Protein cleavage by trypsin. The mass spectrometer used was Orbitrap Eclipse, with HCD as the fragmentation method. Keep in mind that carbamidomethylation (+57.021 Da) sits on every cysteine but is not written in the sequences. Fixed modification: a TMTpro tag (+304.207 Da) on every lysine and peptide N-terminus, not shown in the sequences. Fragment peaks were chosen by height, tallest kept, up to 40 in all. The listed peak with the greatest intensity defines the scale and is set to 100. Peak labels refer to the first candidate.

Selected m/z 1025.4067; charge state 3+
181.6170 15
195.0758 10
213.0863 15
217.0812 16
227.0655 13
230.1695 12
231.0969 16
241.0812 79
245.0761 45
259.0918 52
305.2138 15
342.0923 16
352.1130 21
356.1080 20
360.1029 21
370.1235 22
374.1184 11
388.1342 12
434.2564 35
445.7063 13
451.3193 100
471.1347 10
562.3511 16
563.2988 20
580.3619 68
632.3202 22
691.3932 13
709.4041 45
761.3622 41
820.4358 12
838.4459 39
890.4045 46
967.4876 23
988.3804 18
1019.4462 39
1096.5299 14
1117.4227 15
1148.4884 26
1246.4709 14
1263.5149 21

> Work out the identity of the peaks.
217.0812 -> int. ED-CO, 227.0655 -> int. ED-H2O, 231.0969 -> int. EE-CO, 241.0812 -> int. EE-H2O, 245.0761 -> int. ED, 259.0918 -> int. EE, 305.2138 -> cleaved tag, 342.0923 -> int. DED-H2O, 356.1080 -> int. EED-H2O, 360.1029 -> int. DED, 370.1235 -> int. EEE-H2O, 374.1184 -> int. EED, 388.1342 -> int. EEE, 434.2564 -> b1, 451.3193 -> y1, 562.3511 -> y2-H2O, 563.2988 -> b2, 580.3619 -> y2, 632.3202 -> b3-H3PO4, 691.3932 -> y3-H2O, 709.4041 -> y3, 761.3622 -> b4-H3PO4, 820.4358 -> y4-H2O, 838.4459 -> y4, 890.4045 -> b5-H3PO4, 967.4876 -> y5, 988.3804 -> b5, 1019.4462 -> b6-H3PO4, 1096.5299 -> y6, 1117.4227 -> b6, 1148.4884 -> b7-H3PO4, 1246.4709 -> b7, 1263.5149 -> b8-H3PO4

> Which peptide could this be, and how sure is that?
EES(ph)EEEEDEDDEEEEEEEK (0.99)

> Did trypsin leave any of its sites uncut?
There are none.

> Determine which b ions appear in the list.
b1, b2, b5, b6 and b7.